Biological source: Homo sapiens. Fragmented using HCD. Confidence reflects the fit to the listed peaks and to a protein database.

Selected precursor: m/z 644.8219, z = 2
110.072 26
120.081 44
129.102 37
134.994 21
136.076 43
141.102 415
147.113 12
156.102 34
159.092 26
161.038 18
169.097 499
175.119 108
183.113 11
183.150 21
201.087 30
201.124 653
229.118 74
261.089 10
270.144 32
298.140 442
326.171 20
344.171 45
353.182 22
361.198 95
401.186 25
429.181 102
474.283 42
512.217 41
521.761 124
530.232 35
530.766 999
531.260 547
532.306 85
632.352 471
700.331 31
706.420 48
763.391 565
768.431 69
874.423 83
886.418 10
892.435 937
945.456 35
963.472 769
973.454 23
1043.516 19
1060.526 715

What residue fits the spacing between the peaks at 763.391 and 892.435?
That is a gap of 129.044, so it matches glutamate (E) (residue mass 129.043).

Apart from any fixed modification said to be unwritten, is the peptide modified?
Modifications to report: none.

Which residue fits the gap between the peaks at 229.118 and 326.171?
Measured gap 97.053 versus residue mass 97.053: a match to proline (P).

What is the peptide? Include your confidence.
{"DIPAEMTGLWR": "99%"}

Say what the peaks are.
internal PA-CO at 141.102 | imm(W) at 159.092 | internal PA at 169.097 | y1 at 175.119 | internal AE at 201.087 | a2 at 201.124 | b2 at 229.118 | internal EM at 261.089 | internal PAE at 298.140 | b3 at 326.171 | y2-NH3 at 344.171 | y2 at 361.198 | internal PAEM at 429.181 | y3 at 474.283 | y9-H2O 2+ at 521.761 | internal PAEMT at 530.232 | y9 2+ at 530.766 | y5 at 632.352 | y6 at 763.391 | y7-H2O at 874.423 | y7 at 892.435 | y8-H2O at 945.456 | y8 at 963.472 | y9 at 1060.526

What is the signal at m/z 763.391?
The peak at m/z 763.391 is y6: the last 6 residues (MTGLWR), charge 1+.